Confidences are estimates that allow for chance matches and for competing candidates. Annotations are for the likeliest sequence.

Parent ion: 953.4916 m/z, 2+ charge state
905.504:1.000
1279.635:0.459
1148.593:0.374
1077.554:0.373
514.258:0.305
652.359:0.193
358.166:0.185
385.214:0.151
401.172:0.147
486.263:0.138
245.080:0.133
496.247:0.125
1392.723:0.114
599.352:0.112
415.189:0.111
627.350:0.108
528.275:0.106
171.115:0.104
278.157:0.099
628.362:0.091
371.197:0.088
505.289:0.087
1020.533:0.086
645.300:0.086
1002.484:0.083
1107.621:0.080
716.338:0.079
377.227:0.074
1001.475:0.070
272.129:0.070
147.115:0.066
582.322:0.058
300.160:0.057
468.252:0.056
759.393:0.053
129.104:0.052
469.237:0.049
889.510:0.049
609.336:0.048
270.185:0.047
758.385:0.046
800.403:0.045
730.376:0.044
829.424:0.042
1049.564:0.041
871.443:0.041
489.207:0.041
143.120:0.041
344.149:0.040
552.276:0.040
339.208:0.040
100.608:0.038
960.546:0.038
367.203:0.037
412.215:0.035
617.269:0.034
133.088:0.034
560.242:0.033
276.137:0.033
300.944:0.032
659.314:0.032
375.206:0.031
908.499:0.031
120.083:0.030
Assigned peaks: 120.083 -> immonium F, 129.104 -> y1-H2O, 143.120 -> a2, 147.115 -> y1, 171.115 -> b2, 245.080 -> internal DE, 270.185 -> b3, 272.129 -> internal GVD, 276.137 -> internal FQ, 278.157 -> y2, 344.149 -> internal VDE, 358.166 -> internal DEI, 367.203 -> b4-H2O, 375.206 -> internal VFQ, 377.227 -> y3, 385.214 -> b4, 401.172 -> internal GVDE, 486.263 -> a5, 489.207 -> internal DEIM, 496.247 -> b5-H2O, 505.289 -> y4, 514.258 -> b5, 599.352 -> a6, 609.336 -> b6-H2O, 627.350 -> b6, 652.359 -> y5, 758.385 -> b7, 829.424 -> b8, 905.504 -> y8, 1001.475 -> b10, 1002.484 -> b10 13C, 1020.533 -> y9, 1077.554 -> y10, 1148.593 -> y11, 1279.635 -> y12, 1392.723 -> y13
Interpretation: IGVDEIMAGDPGVFQVMK
Confidence: firm
Mods: none
Calculated mass: 1904.9376 Da
Matched intensity: 77%
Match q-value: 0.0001
Taxon: Brochothrix thermosphacta
Residues the ladder does not order: I1-G2, P11-V13

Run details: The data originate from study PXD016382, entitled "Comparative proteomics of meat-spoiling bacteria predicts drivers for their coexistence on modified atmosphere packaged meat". Conditions of this sample: material: bacterial cells; medium: meat simulation medium; time: exponential growth phase. The digesting enzyme was trypsin. Acquisition: HCD on Q Exactive HF-X.